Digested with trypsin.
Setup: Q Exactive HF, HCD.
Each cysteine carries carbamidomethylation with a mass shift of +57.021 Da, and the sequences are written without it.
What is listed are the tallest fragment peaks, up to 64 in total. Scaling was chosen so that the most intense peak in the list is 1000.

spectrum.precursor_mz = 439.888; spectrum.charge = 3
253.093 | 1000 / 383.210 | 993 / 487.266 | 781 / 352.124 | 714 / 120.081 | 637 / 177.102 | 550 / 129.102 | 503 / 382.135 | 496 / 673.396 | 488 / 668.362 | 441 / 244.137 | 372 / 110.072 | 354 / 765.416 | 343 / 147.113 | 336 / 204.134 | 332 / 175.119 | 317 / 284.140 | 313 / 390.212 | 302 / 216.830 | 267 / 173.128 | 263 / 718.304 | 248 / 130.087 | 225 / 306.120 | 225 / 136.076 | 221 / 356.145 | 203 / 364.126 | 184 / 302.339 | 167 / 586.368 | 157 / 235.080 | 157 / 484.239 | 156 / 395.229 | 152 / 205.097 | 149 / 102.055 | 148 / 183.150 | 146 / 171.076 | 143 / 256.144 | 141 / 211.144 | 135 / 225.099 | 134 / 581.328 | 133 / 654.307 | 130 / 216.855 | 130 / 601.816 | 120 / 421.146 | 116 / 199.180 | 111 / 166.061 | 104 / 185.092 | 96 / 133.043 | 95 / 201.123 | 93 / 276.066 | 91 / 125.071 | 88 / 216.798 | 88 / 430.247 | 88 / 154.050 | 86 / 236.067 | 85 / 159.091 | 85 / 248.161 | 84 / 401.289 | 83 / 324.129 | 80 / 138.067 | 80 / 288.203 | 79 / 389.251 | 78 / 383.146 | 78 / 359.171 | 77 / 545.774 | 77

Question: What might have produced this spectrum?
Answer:
1) SM[Oxidation]KPEEIPWGK | 99%

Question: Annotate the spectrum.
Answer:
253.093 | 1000 ? / 383.210 | 993 ? / 487.266 | 781 y4 / 352.124 | 714 ? / 120.081 | 637 ? / 177.102 | 550 ? / 129.102 | 503 y1-H2O / 382.135 | 496 ? / 673.396 | 488 ? / 668.362 | 441 ? / 244.137 | 372 y4++ / 110.072 | 354 ? / 765.416 | 343 ? / 147.113 | 336 y1 / 204.134 | 332 y2 / 175.119 | 317 ? / 284.140 | 313 ? / 390.212 | 302 y3 / 216.830 | 267 ? / 173.128 | 263 ? / 718.304 | 248 b6 / 130.087 | 225 y1-NH3 / 306.120 | 225 ? / 136.076 | 221 ? / 356.145 | 203 ? / 364.126 | 184 ? / 302.339 | 167 ? / 586.368 | 157 ? / 235.080 | 157 ? / 484.239 | 156 ? / 395.229 | 152 ? / 205.097 | 149 ? / 102.055 | 148 imm(E) / 183.150 | 146 ? / 171.076 | 143 b2-CH4SO / 256.144 | 141 ? / 211.144 | 135 ? / 225.099 | 134 ? / 581.328 | 133 ? / 654.307 | 130 b6-CH4SO / 216.855 | 130 ? / 601.816 | 120 ? / 421.146 | 116 ? / 199.180 | 111 ? / 166.061 | 104 ? / 185.092 | 96 ? / 133.043 | 95 ? / 201.123 | 93 ? / 276.066 | 91 ? / 125.071 | 88 ? / 216.798 | 88 ? / 430.247 | 88 ? / 154.050 | 86 ? / 236.067 | 85 ? / 159.091 | 85 imm(W) / 248.161 | 84 ? / 401.289 | 83 ? / 324.129 | 80 ? / 138.067 | 80 ? / 288.203 | 79 ? / 389.251 | 78 ? / 383.146 | 78 ? / 359.171 | 77 ? / 545.774 | 77 ?

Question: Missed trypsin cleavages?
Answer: Missed sites: 0.

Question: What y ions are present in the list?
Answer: y1, y2, y3 and y4.